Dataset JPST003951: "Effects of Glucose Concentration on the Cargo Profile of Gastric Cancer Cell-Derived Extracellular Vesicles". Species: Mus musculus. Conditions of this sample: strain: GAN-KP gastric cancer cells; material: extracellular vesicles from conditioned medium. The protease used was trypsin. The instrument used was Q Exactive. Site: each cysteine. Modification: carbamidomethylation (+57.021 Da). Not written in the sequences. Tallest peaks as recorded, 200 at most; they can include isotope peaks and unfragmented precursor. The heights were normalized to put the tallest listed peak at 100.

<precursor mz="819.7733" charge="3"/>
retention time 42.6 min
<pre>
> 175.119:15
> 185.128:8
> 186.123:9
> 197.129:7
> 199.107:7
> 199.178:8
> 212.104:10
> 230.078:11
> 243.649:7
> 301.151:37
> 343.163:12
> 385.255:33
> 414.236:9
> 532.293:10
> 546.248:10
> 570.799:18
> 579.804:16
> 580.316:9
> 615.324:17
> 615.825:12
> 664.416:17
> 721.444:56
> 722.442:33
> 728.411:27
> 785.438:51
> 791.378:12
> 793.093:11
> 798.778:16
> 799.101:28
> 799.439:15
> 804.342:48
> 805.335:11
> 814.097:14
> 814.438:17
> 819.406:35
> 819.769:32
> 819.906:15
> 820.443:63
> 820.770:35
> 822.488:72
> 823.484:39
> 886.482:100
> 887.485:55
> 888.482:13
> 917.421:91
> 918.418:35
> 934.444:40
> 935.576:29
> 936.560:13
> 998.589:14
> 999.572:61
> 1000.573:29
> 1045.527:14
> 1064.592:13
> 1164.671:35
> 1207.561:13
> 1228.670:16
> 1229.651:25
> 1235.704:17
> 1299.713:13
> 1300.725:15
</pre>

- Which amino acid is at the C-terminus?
  R = arginine.

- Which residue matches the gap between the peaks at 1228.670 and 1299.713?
  The step is 71.043; alanine (A) has residue mass 71.037 and matches it.

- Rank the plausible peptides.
  KGDSSAEELKLATQLTGPVM[+15.9949]PIR 99%

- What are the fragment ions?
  {"175.119": "y1", "185.128": "int LA", "186.123": "b2", "197.129": "int PV", "301.151": "b3", "385.255": "y3", "414.236": "int LATQ", "532.293": "y4", "546.248": "b6", "570.799": "b11-18^2", "579.804": "b11^2", "615.324": "b12^2", "615.825": "b12^2 isotope", "664.416": "y6-64", "728.411": "y6", "785.438": "y7", "804.342": "b8", "814.097": "parent-17^3", "814.438": "parent-17^3 isotope", "819.769": "parent^3", "822.488": "y8-64", "886.482": "y8", "887.485": "y8 isotope", "888.482": "y8 2nd isotope", "917.421": "b9", "918.418": "b9 isotope", "935.576": "y9-64", "999.572": "y9", "1000.573": "y9 isotope", "1045.527": "b10", "1164.671": "y11-64", "1228.670": "y11", "1229.651": "b12", "1299.713": "y12", "1300.725": "y12 isotope"}

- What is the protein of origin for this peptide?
  Large ribosomal subunit protein eL13 (Rpl13, P47963), residues 136 to 158.